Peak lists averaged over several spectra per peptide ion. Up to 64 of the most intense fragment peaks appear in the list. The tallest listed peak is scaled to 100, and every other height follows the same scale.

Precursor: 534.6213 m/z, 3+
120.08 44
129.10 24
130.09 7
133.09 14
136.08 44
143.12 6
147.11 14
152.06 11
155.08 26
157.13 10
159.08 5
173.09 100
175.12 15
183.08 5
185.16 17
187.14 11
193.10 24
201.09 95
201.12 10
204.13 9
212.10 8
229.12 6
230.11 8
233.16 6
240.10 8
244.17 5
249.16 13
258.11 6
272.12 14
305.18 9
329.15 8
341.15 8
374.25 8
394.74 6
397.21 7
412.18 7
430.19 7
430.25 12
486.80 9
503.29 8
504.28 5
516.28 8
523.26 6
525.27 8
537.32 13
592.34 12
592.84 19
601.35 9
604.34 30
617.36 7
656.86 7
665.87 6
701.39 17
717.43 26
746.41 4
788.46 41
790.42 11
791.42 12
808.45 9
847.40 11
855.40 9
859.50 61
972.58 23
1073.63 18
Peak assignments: 173.09 (a2), 175.12 (y1), 183.08 (b2-H2O), 201.09 (b2), 212.10 (QT-H2O internal), 230.11 (QT internal), 240.10 (EQ-H2O internal), 258.11 (EQ internal), 272.12 (b3), 329.15 (AEQ internal), 374.25 (y3), 394.74 (y7^2), 430.19 (AEQT internal), 430.25 (y8^2), 486.80 (y9^2), 503.29 (y4), 537.32 (y10^2), 592.34 (y11-H2O^2), 592.84 (y11-NH3^2), 601.35 (y11^2), 604.34 (y5), 656.86 (y12-H2O^2), 665.87 (y12^2), 701.39 (y13^2), 717.43 (y6), 788.46 (y7), 859.50 (y8), 972.58 (y9), 1073.63 (y10)
Proposed peptide: AEAEQTLAALTEKAR
Confidence: secure
Competing matches: none in contention
Formula: C67H116N20O25
Monoisotopic mass: 1600.8420 Da
Share of listed intensity explained: 59%
Cleavages seen: 12 of 14

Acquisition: In terms of species, the sample is from Escherichia coli. Fragmentation method: HCD.